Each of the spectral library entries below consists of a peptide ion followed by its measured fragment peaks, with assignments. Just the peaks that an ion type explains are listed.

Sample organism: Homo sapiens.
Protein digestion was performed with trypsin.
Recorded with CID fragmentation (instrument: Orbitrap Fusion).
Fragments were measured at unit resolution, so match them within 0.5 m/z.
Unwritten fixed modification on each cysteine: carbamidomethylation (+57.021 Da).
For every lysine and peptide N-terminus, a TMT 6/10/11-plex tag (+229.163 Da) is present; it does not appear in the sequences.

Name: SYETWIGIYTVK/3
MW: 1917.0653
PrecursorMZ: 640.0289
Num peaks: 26
376.24 518 y1
377.22 49 y1 iso1
475.27 141 y2
476.31 22 y2 iso1
505.34 41 b6^2
533.84 68 b7^2
576.35 127 y3
577.45 21 y3 iso1
590.36 217 b8^2
605.04 85 y8^2
634.14 284 precursor-H2O^3
646.38 33 y9-H2O^2
671.92 236 b9^2
713.40 62 b10-H2O^2
721.30 25 y4-H2O
722.42 378 b10^2
739.39 125 y4
740.34 26 y4 iso1
762.99 999 b11-H2O^2
771.99 434 b11^2
896.34 22 b5
909.45 30 y6
1009.47 27 b6
1066.48 70 b7
1067.57 22 b7 iso1
1179.52 26 b8
ID confidence: confident

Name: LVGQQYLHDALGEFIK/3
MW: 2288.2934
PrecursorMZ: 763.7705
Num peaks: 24
376.21 332 y1
489.30 218 y2
584.84 153 b8^2
629.84 174 y9^2
636.34 223 y3
637.28 63 y3 iso1
642.40 537 b9^2
677.87 999 b10^2
734.41 795 b11^2
755.31 138 b5
822.40 600 y5
823.35 98 y5 iso1
827.44 425 b13^2
901.03 491 b14^2
918.41 117 b6
935.50 229 y6
936.52 51 y6 iso1
957.63 285 b15^2
974.15 59 y15^2
1006.52 124 y7
1031.53 298 b7
1032.51 48 b7 iso1
1121.54 176 y8
1258.60 72 y9
ID confidence: confident